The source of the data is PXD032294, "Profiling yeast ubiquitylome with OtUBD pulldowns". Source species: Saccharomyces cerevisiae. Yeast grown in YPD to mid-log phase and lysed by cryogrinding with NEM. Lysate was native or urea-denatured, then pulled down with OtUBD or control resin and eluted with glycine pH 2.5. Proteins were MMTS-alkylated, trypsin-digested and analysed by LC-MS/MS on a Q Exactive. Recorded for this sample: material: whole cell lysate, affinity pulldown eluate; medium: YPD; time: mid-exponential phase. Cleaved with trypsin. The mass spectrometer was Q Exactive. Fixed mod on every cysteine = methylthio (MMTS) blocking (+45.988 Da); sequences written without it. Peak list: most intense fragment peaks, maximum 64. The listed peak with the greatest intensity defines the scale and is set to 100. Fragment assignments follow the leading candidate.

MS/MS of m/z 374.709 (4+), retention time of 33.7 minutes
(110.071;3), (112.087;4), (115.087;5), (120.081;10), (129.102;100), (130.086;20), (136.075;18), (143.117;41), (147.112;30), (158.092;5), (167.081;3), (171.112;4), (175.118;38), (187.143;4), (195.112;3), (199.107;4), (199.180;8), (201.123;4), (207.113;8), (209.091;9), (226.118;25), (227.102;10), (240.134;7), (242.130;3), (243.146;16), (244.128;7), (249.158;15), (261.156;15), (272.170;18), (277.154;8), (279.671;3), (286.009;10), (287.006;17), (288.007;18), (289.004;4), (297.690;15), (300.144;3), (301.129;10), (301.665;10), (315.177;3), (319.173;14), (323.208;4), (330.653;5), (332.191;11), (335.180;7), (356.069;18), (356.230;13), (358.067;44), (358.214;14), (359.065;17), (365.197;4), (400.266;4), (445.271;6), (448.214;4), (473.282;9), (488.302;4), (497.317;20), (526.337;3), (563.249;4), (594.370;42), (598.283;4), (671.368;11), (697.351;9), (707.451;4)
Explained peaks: 147.112 = y1 +K, 261.156 = y2 +N, 332.191 = y3 +A, 445.271 = y4 +L, 671.368 = y6 +PE, 240.134 = b2 +(pyro)-QK, 242.130 = b4²⁺ +KD, 598.283 = b5 +D, 697.351 = b6 +V, 129.102 = y1-H2O, 130.086 = y1-NH3, 243.146 = y2-H2O, 244.128 = y2-NH3
Best match: (pyro)-QKKDDVKPELANK - 90%
Modifications: cyclisation to pyroglutamate on the N-terminus
Formula: C65H110N18O22
Calculated mass: 1494.8042 Da
Intensity explained: 29%
Bonds covered: 9 of 12
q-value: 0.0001
Source protein: Clustered mitochondria protein 1 (CLU1, Q03690)
Protein's organism: Saccharomyces cerevisiae